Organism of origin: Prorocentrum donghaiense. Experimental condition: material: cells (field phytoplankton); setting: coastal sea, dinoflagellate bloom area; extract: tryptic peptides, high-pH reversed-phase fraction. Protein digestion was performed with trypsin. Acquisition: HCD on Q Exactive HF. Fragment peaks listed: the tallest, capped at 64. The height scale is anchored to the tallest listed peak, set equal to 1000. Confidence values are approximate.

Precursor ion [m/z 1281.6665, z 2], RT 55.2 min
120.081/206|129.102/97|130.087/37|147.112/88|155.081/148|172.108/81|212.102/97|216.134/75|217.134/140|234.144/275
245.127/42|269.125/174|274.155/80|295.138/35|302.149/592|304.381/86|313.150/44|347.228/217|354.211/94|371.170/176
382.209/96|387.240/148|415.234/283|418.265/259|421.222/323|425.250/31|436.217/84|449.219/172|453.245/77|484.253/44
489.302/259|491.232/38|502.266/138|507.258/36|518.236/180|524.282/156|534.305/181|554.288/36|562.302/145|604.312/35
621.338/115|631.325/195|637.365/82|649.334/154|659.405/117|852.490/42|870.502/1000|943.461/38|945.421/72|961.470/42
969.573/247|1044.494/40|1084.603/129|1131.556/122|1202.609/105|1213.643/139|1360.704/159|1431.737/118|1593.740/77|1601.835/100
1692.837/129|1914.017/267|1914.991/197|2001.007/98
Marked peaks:
870.502,y9
302.149,b3
234.144,y2
1914.017,y19
418.265,y4
489.302,y5
969.573,y10
347.228,y3
120.081,immonium F
269.125,int PNG
1360.704,y13
524.282,int PNGLAA
155.081,int PG
217.134,a2
1213.643,y12
1692.837,b16
1084.603,y11
1431.737,y14
659.405,y7
1202.609,b12
1601.835,y16
212.102,int PN
129.102,y1-H2O
382.209,int PNGL
147.112,y1
274.155,a3
453.245,int PNGLA
1593.740,b15
216.134,y2-H2O
961.470,b9
852.490,y9-H2O
245.127,b2
943.461,b9-H2O
130.087,y1-NH3
Suggested sequence: FPGM[+15.9949]LSPSKGIAFEDVPNGLAALSK 98%
Formula: C116H184N28O35S | Monoisotopic mass: 2561.3200 Da | Bonds covered: 16 of 24 | Stretches of unproven order: F1-P2, M4-S6, P7-K9, G10-I11, P17-N18, G19-L20